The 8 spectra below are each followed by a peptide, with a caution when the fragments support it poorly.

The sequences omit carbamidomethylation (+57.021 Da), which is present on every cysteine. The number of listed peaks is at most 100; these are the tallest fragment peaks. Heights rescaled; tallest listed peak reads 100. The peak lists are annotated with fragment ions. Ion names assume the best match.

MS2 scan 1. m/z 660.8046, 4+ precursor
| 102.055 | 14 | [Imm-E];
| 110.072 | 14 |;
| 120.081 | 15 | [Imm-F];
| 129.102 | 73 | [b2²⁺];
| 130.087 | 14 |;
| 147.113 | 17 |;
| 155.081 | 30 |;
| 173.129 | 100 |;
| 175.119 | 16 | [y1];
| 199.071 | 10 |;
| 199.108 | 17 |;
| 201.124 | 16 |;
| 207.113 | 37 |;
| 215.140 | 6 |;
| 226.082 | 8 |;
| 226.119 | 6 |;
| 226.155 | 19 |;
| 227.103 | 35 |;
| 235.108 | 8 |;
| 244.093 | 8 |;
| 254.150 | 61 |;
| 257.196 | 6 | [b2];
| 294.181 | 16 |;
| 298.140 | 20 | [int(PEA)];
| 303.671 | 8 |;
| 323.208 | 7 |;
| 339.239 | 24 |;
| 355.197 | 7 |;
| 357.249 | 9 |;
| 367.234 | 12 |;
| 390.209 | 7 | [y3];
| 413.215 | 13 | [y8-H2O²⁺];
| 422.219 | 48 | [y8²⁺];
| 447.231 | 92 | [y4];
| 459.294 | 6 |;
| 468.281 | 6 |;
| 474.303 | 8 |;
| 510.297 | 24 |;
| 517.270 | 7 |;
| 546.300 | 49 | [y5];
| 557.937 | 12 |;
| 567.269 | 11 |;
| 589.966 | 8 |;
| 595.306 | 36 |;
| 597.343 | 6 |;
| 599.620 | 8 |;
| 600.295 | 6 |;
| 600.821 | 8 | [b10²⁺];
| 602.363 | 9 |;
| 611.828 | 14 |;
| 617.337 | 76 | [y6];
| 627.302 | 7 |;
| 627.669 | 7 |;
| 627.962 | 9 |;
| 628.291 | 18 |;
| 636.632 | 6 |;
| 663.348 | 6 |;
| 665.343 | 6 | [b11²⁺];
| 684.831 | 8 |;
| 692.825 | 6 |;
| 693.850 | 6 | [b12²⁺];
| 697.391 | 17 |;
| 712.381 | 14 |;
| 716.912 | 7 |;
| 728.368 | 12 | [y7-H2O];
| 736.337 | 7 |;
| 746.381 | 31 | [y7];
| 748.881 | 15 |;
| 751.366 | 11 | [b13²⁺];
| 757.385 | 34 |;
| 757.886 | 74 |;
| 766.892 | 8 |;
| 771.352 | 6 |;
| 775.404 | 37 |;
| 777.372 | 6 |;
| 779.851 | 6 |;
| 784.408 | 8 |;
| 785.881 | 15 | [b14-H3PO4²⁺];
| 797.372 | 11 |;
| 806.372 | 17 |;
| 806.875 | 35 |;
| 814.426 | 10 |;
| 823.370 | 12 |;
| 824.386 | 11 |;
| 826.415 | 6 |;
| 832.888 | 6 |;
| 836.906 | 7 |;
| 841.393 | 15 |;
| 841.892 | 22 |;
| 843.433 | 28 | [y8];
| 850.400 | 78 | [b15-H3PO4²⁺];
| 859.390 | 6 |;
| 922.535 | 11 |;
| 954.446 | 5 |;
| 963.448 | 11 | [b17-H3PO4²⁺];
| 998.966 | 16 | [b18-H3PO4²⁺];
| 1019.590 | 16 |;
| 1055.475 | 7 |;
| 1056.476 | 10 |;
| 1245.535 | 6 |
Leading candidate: KKFPDRLAEDEGDS(ph)EPEAVGQSR - near certain
Matched intensity: 36%

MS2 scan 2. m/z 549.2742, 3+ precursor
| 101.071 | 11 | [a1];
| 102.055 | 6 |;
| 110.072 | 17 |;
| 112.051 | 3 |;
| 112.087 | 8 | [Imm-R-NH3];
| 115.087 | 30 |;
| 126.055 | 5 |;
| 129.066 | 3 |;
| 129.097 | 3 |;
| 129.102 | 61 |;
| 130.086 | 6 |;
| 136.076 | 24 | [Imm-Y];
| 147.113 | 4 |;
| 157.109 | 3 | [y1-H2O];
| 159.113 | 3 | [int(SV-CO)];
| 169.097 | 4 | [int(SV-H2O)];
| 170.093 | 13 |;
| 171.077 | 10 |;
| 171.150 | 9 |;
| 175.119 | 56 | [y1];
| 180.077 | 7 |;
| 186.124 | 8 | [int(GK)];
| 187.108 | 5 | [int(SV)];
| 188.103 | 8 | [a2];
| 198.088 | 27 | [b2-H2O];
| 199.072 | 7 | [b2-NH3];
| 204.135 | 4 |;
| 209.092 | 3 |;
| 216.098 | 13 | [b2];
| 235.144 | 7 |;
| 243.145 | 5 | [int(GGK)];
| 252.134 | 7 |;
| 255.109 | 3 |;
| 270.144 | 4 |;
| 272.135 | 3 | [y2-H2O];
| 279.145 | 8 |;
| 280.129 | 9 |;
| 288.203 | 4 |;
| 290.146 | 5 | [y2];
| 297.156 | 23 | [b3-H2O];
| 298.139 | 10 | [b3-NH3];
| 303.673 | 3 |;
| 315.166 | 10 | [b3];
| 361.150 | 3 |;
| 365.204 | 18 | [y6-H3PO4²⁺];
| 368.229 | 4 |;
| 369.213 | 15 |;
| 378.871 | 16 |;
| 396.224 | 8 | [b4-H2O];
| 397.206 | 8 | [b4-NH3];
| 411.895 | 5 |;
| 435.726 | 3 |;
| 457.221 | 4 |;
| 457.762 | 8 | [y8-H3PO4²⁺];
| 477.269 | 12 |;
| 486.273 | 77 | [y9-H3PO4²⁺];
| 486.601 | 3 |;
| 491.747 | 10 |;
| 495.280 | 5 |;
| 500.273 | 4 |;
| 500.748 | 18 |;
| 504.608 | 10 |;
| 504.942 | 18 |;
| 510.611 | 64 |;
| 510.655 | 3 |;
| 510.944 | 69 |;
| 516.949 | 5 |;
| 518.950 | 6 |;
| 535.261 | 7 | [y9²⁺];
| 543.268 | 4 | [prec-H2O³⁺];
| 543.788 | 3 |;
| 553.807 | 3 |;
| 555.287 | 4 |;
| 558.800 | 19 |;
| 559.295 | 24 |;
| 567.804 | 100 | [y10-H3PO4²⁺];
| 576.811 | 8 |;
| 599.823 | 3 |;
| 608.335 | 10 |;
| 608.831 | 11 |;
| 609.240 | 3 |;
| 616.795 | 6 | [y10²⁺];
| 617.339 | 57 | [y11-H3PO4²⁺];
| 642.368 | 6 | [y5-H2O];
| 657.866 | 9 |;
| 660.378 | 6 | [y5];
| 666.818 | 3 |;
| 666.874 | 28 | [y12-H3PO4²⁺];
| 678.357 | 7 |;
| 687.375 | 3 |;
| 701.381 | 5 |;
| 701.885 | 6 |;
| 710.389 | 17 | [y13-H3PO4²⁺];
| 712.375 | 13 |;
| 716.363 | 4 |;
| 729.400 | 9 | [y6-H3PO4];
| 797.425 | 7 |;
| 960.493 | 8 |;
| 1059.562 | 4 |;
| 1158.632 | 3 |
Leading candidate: QSVVYGGKS(ph)TIRDR - likely; else QSVVYGGKST(ph)IRDR - long shot
Localization is not certain.

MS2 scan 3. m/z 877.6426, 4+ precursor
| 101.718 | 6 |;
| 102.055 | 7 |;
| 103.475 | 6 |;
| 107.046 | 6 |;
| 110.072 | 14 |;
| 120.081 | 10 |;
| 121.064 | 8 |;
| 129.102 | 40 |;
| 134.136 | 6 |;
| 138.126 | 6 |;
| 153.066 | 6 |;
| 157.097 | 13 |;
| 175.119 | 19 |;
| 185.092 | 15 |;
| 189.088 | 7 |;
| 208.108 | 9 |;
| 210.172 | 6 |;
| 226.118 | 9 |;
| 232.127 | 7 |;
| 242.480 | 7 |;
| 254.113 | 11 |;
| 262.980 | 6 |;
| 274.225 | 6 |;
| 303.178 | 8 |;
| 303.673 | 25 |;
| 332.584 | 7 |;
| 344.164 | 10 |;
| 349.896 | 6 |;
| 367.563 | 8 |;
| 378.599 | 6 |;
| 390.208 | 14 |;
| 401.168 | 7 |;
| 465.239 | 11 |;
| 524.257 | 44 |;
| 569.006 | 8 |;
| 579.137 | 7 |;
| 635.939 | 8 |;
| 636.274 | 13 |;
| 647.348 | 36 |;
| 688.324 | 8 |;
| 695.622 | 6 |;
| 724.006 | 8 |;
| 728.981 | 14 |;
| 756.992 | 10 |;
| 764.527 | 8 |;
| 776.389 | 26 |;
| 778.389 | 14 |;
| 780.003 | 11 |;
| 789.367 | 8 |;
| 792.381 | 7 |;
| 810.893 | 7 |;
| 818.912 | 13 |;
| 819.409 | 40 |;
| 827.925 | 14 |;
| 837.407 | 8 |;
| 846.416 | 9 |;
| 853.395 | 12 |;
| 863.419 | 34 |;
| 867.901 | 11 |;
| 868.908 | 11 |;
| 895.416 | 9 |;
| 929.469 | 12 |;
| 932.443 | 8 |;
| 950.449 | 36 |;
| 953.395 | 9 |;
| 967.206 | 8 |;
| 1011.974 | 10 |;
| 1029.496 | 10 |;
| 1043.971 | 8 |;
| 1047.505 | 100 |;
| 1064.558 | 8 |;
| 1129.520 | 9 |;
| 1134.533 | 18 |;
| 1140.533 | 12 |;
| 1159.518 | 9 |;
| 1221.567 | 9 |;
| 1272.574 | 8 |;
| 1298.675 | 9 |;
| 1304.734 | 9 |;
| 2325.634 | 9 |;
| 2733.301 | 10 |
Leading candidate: no peptide assigned

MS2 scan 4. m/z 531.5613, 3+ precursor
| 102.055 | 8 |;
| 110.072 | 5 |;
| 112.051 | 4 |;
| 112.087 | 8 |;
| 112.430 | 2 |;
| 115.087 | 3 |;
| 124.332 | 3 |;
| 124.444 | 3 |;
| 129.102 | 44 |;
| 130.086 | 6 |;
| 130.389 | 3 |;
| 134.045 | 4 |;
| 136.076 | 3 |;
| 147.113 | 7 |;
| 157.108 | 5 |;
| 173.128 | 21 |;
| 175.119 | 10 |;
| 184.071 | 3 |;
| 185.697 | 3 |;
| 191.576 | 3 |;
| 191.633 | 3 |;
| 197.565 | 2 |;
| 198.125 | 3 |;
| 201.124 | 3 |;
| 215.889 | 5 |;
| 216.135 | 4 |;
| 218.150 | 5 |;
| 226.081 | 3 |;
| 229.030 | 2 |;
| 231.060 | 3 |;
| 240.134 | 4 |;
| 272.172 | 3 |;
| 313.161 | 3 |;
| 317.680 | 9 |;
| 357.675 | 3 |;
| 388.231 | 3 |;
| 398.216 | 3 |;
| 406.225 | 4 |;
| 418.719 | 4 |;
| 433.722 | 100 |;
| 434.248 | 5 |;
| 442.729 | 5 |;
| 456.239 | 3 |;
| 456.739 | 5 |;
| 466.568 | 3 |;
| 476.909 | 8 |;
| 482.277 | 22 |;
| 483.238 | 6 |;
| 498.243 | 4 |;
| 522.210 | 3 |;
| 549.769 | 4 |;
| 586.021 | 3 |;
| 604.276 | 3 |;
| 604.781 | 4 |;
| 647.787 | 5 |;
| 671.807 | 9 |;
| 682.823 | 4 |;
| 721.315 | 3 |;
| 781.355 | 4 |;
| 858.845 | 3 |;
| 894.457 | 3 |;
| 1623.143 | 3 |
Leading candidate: unassigned

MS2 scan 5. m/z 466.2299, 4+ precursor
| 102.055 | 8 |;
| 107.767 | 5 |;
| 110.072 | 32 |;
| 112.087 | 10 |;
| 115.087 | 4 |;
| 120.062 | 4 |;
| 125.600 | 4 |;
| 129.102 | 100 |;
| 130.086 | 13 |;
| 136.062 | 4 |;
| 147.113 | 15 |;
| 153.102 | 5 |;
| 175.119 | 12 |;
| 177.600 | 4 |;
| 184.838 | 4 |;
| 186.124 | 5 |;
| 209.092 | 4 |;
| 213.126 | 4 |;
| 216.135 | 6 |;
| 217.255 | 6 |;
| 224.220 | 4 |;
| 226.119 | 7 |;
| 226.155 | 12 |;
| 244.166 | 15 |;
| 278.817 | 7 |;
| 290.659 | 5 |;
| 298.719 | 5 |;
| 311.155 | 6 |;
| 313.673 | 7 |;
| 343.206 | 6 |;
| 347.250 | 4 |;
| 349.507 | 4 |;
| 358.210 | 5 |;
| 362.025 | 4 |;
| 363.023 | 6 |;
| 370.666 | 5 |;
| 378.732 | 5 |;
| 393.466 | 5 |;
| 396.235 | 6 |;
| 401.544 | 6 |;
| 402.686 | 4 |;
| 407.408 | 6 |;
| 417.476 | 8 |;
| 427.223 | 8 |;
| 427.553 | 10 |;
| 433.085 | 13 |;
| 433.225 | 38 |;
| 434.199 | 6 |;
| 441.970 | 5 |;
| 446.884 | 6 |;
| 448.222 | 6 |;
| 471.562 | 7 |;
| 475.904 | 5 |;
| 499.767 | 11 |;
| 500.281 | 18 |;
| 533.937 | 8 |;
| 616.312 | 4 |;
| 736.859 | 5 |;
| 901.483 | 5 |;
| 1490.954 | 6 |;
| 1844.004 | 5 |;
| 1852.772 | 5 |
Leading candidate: not identified

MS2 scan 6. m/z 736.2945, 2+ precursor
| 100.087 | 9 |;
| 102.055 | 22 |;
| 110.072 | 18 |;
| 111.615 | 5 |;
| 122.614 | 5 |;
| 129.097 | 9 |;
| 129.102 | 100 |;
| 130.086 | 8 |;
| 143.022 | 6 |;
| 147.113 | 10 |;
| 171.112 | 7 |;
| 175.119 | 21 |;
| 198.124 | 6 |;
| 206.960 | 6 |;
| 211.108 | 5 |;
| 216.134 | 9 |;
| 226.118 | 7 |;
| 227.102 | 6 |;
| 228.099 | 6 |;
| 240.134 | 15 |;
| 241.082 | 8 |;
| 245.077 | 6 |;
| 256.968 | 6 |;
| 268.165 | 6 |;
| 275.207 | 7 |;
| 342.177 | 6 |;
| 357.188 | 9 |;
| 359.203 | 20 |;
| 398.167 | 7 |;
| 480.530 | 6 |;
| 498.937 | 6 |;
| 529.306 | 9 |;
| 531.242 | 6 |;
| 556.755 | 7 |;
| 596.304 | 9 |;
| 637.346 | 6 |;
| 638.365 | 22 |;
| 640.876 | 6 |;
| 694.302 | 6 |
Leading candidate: not identified

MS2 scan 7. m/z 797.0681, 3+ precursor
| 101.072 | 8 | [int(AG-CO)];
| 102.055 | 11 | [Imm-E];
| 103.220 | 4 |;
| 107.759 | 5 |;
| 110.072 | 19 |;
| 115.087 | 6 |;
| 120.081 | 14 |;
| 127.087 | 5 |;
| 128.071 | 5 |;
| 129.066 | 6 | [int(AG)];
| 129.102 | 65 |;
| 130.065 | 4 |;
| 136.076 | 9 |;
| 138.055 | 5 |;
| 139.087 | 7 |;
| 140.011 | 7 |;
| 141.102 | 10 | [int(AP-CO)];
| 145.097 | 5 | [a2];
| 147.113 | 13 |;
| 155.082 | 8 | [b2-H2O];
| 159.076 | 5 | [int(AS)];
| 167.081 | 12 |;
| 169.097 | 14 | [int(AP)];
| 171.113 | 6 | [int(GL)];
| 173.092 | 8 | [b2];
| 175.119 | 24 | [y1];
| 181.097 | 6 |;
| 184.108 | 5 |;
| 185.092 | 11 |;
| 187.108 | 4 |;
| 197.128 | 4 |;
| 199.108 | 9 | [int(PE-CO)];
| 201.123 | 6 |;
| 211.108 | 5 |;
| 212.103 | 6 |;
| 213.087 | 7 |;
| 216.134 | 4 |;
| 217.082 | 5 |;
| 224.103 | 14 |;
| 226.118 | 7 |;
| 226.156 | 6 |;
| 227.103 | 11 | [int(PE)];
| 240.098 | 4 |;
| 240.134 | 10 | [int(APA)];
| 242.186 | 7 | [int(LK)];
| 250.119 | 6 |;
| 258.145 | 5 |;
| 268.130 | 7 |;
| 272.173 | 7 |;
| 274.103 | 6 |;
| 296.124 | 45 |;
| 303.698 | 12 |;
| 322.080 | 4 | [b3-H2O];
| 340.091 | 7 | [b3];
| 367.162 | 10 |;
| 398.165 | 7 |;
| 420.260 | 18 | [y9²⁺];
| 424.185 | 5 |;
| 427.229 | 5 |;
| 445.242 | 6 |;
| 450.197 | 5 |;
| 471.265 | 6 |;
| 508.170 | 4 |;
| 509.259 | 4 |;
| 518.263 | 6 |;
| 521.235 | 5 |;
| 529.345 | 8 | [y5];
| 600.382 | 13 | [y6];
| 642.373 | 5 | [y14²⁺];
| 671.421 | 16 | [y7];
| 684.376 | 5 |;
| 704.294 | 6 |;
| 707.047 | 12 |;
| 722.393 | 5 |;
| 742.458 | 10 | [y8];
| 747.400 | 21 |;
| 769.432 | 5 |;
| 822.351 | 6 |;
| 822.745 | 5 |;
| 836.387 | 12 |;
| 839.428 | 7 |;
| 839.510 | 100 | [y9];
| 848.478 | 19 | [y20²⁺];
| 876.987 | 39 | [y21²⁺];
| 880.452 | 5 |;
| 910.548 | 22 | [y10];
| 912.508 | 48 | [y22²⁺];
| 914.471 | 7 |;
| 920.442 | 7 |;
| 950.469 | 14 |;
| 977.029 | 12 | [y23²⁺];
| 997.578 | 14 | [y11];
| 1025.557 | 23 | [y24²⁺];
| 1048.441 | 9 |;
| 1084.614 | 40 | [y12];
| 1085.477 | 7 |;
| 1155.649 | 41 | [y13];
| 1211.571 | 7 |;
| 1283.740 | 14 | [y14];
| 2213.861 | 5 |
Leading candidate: ATS(ph)PEAGGGGGALKASSAPAAAAGLLR - very likely
Matched intensity: 51%

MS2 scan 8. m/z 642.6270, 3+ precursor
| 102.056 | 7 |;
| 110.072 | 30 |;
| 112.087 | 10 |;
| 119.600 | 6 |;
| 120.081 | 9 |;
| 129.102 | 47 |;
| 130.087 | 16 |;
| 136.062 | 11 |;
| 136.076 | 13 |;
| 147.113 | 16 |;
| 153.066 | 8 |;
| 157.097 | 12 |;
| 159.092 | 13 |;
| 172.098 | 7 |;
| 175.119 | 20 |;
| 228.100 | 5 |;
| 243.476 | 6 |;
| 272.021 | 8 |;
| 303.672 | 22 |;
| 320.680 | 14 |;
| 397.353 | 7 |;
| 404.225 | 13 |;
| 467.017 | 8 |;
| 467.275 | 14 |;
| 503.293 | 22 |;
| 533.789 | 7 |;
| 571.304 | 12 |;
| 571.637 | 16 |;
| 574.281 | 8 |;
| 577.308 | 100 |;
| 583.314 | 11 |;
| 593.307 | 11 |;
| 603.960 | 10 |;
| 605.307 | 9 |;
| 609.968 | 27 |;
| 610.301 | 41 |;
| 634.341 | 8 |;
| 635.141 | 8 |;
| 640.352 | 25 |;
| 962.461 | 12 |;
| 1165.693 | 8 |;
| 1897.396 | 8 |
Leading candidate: no reliable match

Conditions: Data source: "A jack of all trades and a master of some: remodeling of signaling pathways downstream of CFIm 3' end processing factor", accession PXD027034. The biological material was derived from Homo sapiens. The instrument used was Q Exactive HF.